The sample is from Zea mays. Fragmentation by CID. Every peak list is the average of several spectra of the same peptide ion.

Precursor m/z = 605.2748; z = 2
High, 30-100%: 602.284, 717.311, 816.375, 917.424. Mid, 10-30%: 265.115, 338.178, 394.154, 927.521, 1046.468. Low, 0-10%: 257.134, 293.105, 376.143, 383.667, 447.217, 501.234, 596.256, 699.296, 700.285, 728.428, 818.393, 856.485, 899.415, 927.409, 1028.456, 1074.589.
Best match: YETVDTYYR
Certainty: very high, 99%
Alternative assignments: none
Molecular formula: C55H76N12O19
Share of listed intensity explained: 85%
Order taken from the database: Y8-R9
Fragment annotation:
917.424,y7
717.311,y5
816.375,y6
602.284,y4
1046.468,y8
265.115,a2
394.154,b3
338.178,y2
501.234,y3
293.105,b2
1028.456,y8-H2O
376.143,b3-H2O
596.256,parent-H2O^2
699.296,y5-H2O
899.415,y7-H2O
700.285,y5-NH3